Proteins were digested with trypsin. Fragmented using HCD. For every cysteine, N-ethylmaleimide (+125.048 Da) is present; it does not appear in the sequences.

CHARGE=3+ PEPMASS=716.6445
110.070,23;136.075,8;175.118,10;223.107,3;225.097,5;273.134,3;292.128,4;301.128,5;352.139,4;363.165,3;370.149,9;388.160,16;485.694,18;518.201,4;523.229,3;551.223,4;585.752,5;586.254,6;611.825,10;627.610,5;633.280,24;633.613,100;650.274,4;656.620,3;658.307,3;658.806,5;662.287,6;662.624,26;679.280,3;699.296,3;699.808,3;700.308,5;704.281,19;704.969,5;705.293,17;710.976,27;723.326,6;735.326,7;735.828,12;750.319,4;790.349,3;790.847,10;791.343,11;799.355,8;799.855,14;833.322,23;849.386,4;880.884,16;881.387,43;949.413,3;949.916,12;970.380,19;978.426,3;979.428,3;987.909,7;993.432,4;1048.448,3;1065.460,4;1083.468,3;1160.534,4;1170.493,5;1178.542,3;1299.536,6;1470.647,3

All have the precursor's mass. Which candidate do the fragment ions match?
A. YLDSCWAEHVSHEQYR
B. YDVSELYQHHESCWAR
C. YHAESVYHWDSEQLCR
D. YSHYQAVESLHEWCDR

Answer: D

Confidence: 0.99
Peak identities: 175.118 y1, 518.201 y3, 704.281 y4, 833.322 y5, 970.380 y6, 485.694 y6++, 1083.468 y7, 1170.493 y8, 585.752 y8++, 1299.536 y9, 650.274 y9++, 699.808 y10++, 735.326 y11++, 799.355 y12++, 880.884 y13++, 949.413 y14++, 633.280 y14+++, 662.287 y15+++, 388.160 b3, 551.223 b4, 679.280 b5, 750.319 b6, 849.386 b7, 978.426 b8, 1065.460 b9, 1178.542 b10, 658.307 b11++, 790.349 y12-H2O++, 790.847 y12-NH3++, 370.149 b3-H2O, 1160.534 b10-H2O, 223.107 a2, 523.229 a4, 225.097 int(SH), 273.134 int(HY-CO), 292.128 int(YQ), 301.128 int(HY), 363.165 int(YQA), 110.070 H immonium, 136.075 Y immonium, 586.254 y8++ iso1, 700.308 y10++ iso1, 735.828 y11++ iso1, 791.343 y12-NH3++ iso1, 799.855 y12++ iso1, 979.428 b8 iso1